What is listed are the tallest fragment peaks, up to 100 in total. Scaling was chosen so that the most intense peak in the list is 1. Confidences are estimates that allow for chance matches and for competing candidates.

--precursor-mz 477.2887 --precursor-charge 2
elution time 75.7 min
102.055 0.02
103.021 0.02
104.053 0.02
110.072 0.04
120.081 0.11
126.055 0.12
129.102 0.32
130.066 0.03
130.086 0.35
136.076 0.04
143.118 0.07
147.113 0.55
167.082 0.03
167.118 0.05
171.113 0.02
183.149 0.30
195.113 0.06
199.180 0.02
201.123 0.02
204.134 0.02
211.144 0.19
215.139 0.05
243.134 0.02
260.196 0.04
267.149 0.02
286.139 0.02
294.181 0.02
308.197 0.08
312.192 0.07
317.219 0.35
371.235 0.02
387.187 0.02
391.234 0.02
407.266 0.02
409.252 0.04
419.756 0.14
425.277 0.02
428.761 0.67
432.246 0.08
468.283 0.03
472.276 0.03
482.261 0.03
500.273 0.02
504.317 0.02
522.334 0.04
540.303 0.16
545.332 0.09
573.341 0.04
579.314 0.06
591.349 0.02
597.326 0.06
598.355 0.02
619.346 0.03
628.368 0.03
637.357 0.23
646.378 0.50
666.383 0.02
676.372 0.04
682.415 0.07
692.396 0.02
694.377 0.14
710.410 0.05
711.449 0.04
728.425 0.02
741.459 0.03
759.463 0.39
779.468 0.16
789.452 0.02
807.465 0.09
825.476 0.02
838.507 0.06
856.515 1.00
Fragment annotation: {"147.113": "y1 +K", "260.196": "y2 +I", "317.219": "y3 +G", "432.246": "y4 +D", "545.332": "y5 +L", "646.378": "y6 +T", "759.463": "y7 +L", "856.515": "y8 +P", "428.761": "y8^2", "195.113": "b2 +PP", "308.197": "b3 +L", "522.334": "b5 +TL", "637.357": "b6 +D", "694.377": "b7 +G", "807.465": "b8 +I", "129.102": "y1-H2O", "130.086": "y1-NH3", "628.368": "y6-H2O", "838.507": "y8-H2O", "419.756": "y8-H2O^2", "391.234": "b4-H2O", "504.317": "b5-H2O", "619.346": "b6-H2O", "676.372": "b7-H2O", "789.452": "b8-H2O", "167.118": "a2", "666.383": "a7", "779.468": "a8", "468.283": "precursor-H2O^2", "143.118": "int. GI-CO", "171.113": "int. GI", "183.149": "int. PL-CO", "211.144": "int. PL", "215.139": "int. LT", "286.139": "int. LDG", "294.181": "int. PLT-H2O", "312.192": "int. PLT", "387.187": "int. TLDG", "425.277": "int. PLTL", "540.303": "int. PLTLD", "597.326": "int. PLTLDG"}
Potential peptides: {"PPLTLDGIK": "near certain, 99%"}
Chemical formula: C44H76N10O13
Monoisotopic mass: 952.5593 Da
Bond coverage: 8 of 8
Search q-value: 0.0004
Protein: Acyl carrier protein, mitochondrial (Ndufab1, Q9CR21)
Position in protein: 72-80
Precursor neutral mass: 952.563 Da
Peptide ends: one end was not made by the enzyme
Residues whose order the peaks leave open: none

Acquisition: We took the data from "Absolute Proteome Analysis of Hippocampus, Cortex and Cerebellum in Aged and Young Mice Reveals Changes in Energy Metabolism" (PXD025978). Sample source (organism): Mus musculus. Enzymatic digestion was performed using trypsin. Acquisition: HCD on Q Exactive HF.